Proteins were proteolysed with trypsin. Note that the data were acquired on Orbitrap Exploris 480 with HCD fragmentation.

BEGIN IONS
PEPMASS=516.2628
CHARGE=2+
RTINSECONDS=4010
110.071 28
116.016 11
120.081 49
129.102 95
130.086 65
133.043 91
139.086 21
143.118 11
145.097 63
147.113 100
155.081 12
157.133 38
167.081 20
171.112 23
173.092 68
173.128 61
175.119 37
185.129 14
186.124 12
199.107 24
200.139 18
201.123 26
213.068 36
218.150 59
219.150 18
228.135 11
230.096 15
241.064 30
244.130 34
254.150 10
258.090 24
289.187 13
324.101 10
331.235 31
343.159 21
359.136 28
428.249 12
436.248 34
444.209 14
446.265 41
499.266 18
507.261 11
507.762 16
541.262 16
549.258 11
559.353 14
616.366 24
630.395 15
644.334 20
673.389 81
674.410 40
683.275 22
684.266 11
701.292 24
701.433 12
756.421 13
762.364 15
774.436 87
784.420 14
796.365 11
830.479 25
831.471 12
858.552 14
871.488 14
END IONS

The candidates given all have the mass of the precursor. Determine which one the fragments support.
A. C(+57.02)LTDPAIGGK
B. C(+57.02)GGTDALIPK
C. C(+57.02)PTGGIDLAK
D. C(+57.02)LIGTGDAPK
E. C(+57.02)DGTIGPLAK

Choice C, C(+57.02)PTGGIDLAK.

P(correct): 0.99
Peak annotations:
y1: 147.11
y2: 218.15
y3: 331.24
y4: 446.27
y6: 616.37
y7: 673.39
y8: 774.44
y9: 871.49
y9 2+: 436.25
b2: 258.09
b3: 359.14
b7: 701.29
y1-H2O: 129.10
y1-NH3: 130.09
y2-H2O: 200.14
y2-NH3: 201.12
y4-H2O: 428.25
y8-H2O: 756.42
b7-H2O: 683.28
b8-H2O: 796.37
a1: 133.04
a2: 230.10
parent-H2O 2+: 507.26
internal GI-CO: 143.12
internal LA-CO: 157.13
internal GI: 171.11
internal LA: 185.13
internal PT: 199.11
internal GGI: 228.14
internal GGID: 343.16
internal PTGGID: 541.26
y2 isotope: 219.15